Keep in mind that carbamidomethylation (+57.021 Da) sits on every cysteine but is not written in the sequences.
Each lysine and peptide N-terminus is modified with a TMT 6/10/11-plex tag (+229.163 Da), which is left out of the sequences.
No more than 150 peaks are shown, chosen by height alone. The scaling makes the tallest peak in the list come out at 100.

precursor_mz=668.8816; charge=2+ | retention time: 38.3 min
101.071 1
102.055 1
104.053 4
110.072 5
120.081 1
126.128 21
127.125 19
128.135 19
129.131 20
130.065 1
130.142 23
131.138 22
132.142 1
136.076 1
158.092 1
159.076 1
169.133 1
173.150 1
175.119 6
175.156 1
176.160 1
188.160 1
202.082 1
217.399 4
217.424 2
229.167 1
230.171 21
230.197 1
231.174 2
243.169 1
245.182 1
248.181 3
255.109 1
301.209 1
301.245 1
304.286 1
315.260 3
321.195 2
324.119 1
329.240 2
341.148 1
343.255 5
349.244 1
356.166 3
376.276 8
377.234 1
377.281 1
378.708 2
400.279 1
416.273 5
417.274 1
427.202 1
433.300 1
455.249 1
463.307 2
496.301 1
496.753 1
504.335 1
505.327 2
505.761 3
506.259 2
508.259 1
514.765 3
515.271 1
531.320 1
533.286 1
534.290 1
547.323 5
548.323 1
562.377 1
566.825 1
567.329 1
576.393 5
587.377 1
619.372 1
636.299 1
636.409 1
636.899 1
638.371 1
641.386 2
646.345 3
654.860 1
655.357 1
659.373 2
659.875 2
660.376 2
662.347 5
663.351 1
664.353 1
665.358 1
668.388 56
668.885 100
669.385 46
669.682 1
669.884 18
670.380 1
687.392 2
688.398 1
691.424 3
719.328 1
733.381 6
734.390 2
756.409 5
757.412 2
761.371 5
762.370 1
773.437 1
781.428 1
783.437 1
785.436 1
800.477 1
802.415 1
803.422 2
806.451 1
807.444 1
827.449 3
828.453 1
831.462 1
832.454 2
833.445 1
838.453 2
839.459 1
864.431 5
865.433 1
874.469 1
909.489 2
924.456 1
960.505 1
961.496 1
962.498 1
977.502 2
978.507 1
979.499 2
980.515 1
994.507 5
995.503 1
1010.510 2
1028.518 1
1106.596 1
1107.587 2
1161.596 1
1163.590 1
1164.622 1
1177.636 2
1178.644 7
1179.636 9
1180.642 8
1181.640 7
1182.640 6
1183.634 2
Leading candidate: LGMDDLSK
Confidence: 0.99
Could also be: n/a
Precursor error: +0.9 ppm; Share of listed intensity explained: 59%; Cleavages seen: 7 of 7; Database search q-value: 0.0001; Organism: Rattus norvegicus; Order not fixed by the main ion series: none
Assigned peaks: Imm-M at 104.053; reporter at 126.128; reporter at 127.125; reporter at 128.135; reporter at 129.131; reporter at 130.142; reporter at 131.138; reporter isotope at 132.142; tag ion at 230.171; tag ion isotope at 231.174; a1 at 315.260; b1 at 343.255; y1 at 376.276; y1 isotope at 377.281; b2 at 400.279; y2 at 463.307; b3 at 531.320; y3 at 576.393; b4 at 646.345; precursor-18^2 at 659.875; precursor-18^2 isotope at 660.376; precursor^2 at 668.885; precursor^2 isotope at 669.385; precursor^2 2nd isotope at 669.884; precursor^2 3rd isotope at 670.380; y4 at 691.424; a5 at 733.381; a5 isotope at 734.390; b5 at 761.371; b5 isotope at 762.370; y5 at 806.451; b6 at 874.469; b7 at 961.496; b7 isotope at 962.498; y7-17 at 977.502; y7-17 isotope at 978.507; y7 at 994.507; y7 isotope at 995.503

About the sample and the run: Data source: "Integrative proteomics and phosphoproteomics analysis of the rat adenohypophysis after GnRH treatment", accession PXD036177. Source species: Rattus norvegicus. Recorded for this sample: material: adenohypophysis; multiplexed conditions: negative control and GnRH (gonadorelin) treated. The sample was digested using trypsin. Fragmentation: HCD; instrument: Q Exactive HF.